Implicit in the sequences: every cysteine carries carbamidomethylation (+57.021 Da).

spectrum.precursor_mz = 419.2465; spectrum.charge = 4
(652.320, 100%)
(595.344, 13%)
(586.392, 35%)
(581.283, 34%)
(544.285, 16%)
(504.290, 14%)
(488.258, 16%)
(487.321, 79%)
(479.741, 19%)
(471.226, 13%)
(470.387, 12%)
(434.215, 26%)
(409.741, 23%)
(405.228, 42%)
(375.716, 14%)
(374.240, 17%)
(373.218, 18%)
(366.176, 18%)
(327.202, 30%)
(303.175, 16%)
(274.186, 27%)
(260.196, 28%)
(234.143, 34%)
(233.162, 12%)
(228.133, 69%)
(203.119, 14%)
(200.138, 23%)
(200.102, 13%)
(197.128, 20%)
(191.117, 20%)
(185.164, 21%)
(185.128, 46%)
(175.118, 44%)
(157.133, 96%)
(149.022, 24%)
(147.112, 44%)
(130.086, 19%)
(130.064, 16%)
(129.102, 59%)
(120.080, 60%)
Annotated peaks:
129.10,y1-H2O
130.09,y1-NH3
147.11,y1
260.20,y2
327.20,int(NLV)
366.18,b3
374.24,y3
479.74,b9-NH3^2+
487.32,y4
488.26,b9^2+
586.39,y5
Possible peptides: {"LDHKPAAQNLVLNIK": "99%"}
Mods: none | Explained intensity: 29% | Bonds covered: 7 of 14 | Protein's organism: Nitrospira moscoviensis | Measured neutral mass: 1672.957 Da | Order not fixed by the main ion series: L1-H3, K4-N9

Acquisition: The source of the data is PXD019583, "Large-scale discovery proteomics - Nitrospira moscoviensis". The sample material stems from Nitrospira moscoviensis. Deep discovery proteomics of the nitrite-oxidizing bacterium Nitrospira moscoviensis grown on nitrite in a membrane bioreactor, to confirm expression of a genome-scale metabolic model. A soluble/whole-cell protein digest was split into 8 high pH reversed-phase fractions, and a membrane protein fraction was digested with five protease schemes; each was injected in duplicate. Experimental condition: run type: fraction series; strain: M-1; genome: NZ_CP011801.1; material: cells; medium: NOB mineral salts medium with nitrite; setting: membrane bioreactor, steady state; extract: soluble protein fraction, high pH reversed-phase fractionated; fraction: high pH fraction 6. Protease: trypsin. Instrument | Q Exactive.